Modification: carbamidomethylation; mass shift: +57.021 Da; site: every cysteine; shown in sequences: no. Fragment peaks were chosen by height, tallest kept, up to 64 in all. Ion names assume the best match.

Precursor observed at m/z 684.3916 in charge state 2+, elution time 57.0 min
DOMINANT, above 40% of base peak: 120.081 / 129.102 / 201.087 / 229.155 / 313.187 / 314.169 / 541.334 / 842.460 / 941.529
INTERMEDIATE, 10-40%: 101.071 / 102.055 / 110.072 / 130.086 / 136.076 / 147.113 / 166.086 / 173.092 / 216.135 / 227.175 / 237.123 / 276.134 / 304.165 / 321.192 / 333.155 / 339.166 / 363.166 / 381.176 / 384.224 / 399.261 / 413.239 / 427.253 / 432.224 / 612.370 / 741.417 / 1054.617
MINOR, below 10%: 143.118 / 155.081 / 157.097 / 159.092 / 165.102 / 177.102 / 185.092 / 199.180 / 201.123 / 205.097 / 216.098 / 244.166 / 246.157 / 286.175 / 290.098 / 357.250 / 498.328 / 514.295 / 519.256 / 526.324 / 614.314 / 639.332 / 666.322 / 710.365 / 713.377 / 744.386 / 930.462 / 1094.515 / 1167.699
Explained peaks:
| m/z | ion |
|---|---|
| 102.055 | Imm-E |
| 173.092 | a2 |
| 201.087 | b2 |
| 229.155 | y2 |
| 286.175 | a3 |
| 313.187 | int(PSK) |
| 314.169 | b3 |
| 357.250 | y3 |
| 384.224 | int(APSK) |
| 399.261 | a4 |
| 427.253 | b4 |
| 498.328 | a5 |
| 526.324 | b5 |
| 541.334 | y5 |
| 612.370 | y6 |
| 741.417 | y7 |
| 842.460 | y8 |
| 941.529 | y9 |
| 1054.617 | y10 |
| 1167.699 | y11 |
Candidate: AELLVTEAPSKPI
Estimated probability: 0.99
PTMs: none
Chemical formula: C62H106N14O20
Monoisotopic mass: 1366.7708 Da
Precursor mass error: -1.6 ppm
Bond coverage: 9 of 12
From protein: Basement membrane-specific heparan sulfate proteoglycan core protein (HSPG2, P98160)
Protein positions: 1759-1771
Precursor neutral mass: 1366.769 Da

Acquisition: Species: Homo sapiens. Recorded for this sample: material: lung tissue; clinical group: adjacent non-malignant lung tissue; method: nanoLC-MS/MS, Q Exactive Plus, data-dependent, label-free. Dissociation method: HCD.